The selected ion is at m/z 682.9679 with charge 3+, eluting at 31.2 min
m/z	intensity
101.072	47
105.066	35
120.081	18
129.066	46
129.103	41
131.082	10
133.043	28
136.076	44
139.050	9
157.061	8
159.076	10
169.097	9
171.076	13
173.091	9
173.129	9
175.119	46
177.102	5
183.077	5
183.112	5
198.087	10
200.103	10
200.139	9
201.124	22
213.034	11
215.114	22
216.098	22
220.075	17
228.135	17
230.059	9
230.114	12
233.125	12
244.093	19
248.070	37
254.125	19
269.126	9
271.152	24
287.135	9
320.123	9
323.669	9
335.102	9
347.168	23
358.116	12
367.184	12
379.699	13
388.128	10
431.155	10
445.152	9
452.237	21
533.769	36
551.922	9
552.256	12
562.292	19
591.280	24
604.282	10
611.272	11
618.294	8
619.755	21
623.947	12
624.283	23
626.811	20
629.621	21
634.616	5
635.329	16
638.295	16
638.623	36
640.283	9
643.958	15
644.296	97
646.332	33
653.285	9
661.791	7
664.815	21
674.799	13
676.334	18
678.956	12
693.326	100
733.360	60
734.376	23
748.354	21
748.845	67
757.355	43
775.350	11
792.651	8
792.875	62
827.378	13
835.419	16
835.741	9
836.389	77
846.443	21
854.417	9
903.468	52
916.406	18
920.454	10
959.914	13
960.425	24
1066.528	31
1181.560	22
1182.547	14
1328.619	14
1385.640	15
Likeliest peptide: GASC(cam)SAQGFDYGLGNSKGDR
Probability correct: 99%
Elemental formula: C83H127N27O32S; Monoisotopic mass: 2045.8861 Da; Intensity explained: 59%; Backbone bonds with an ion: 16 of 19; Protein: E3 ubiquitin-protein ligase MYCBP2 (MYCBP2, O75592); Position in protein: 2697-2716; Observed mass: 2045.882 Da; Stretches of unproven order: G1-A2, S16-K17, G18-D19
Matched peaks: 101.072 [a2]; 120.081 [imm. F]; 129.066 [b2]; 131.082 [int AS-CO]; 133.043 [imm. C(cam)]; 136.076 [imm. Y]; 159.076 [int AS]; 175.119 [y1]; 198.087 [b3-H2O]; 200.103 [int AQ]; 216.098 [b3]; 220.075 [int SC(cam)-CO]; 228.135 [int GLG]; 230.059 [int SC(cam)-H2O]; 248.070 [int SC(cam)]; 269.126 [int SAQ-H2O]; 287.135 [int SAQ]; 320.123 [int GFD]; 335.102 [int SC(cam)S]; 347.168 [y3]; 358.116 [b4-H2O]; 367.184 [y7++]; 445.152 [b5-H2O]; 452.237 [y9++]; 533.769 [y10++]; 562.292 [y5]; 591.280 [y11++]; 611.272 [y17+++]; 640.283 [y18+++]; 664.815 [y12++]; 676.334 [y6]; 693.326 [y13++]; 733.360 [y7]; 748.354 [y14-H2O++]; 748.845 [y14-NH3++]; 757.355 [y14++]; 792.875 [y15++]; 827.378 [y16-H2O++]; 836.389 [y16++]; 846.443 [y8]; 903.468 [y9]; 916.406 [y17++]; 959.914 [y18++]; 1066.528 [y10]; 1181.560 [y11]; 1328.619 [y12]; 1385.640 [y13]

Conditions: The biological source of the sample is Homo sapiens. Sample details: strain: HEK293T; medium: DMEM with 10% fetal calf serum and 2 mM glutamine; method: Q Exactive, HCD, label-free. Proteolysis was carried out with trypsin. Which fragmentation method? HCD.